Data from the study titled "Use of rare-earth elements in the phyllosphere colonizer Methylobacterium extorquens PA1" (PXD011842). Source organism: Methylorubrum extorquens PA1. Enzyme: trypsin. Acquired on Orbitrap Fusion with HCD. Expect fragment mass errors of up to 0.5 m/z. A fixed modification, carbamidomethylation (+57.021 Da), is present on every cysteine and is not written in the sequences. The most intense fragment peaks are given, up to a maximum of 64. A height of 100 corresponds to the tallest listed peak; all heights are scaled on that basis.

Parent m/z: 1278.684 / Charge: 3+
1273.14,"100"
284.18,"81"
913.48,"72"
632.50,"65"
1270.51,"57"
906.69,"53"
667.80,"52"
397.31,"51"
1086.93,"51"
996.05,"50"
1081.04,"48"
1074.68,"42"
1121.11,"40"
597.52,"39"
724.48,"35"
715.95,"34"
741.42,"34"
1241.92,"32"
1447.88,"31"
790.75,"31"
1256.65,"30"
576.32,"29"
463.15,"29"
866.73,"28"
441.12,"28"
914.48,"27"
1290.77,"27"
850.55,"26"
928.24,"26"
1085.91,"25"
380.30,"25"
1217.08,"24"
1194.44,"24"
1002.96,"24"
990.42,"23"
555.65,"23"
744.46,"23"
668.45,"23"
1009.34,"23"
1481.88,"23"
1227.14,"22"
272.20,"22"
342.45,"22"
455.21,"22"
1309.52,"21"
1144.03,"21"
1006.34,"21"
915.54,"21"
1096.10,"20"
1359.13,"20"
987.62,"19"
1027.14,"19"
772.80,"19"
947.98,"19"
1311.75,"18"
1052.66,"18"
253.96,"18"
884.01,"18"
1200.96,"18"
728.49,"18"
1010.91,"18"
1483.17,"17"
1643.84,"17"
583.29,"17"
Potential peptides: {"VRPQNTLPTANAALPADIPGAPADPLASTVPQMTAIPR via the M+1 peak": "low, 45%", "anything else": "low, 55%"}
Peak annotations:
1273.14,"100" n/a
284.18,"81" n/a
913.48,"72" y8
632.50,"65" b12²⁺
1270.51,"57" n/a
906.69,"53" b8
667.80,"52" b13²⁺
397.31,"51" n/a
1086.93,"51" n/a
996.05,"50" n/a
1081.04,"48" n/a
1074.68,"42" b22-H2O²⁺
1121.11,"40" n/a
597.52,"39" n/a
724.48,"35" b14²⁺
715.95,"34" n/a
741.42,"34" y14²⁺
1241.92,"32" n/a
1447.88,"31" b14
790.75,"31" n/a
1256.65,"30" n/a
576.32,"29" n/a
463.15,"29" n/a
866.73,"28" n/a
441.12,"28" n/a
914.48,"27" y8+i
1290.77,"27" n/a
850.55,"26" n/a
928.24,"26" n/a
1085.91,"25" n/a
380.30,"25" n/a
1217.08,"24" n/a
1194.44,"24" n/a
1002.96,"24" n/a
990.42,"23" n/a
555.65,"23" n/a
744.46,"23" n/a
668.45,"23" n/a
1009.34,"23" n/a
1481.88,"23" y14
1227.14,"22" n/a
272.20,"22" y2
342.45,"22" n/a
455.21,"22" n/a
1309.52,"21" n/a
1144.03,"21" n/a
1006.34,"21" n/a
915.54,"21" n/a
1096.10,"20" n/a
1359.13,"20" n/a
987.62,"19" n/a
1027.14,"19" n/a
772.80,"19" n/a
947.98,"19" n/a
1311.75,"18" n/a
1052.66,"18" n/a
253.96,"18" n/a
884.01,"18" n/a
1200.96,"18" n/a
728.49,"18" n/a
1010.91,"18" n/a
1483.17,"17" n/a
1643.84,"17" n/a
583.29,"17" n/a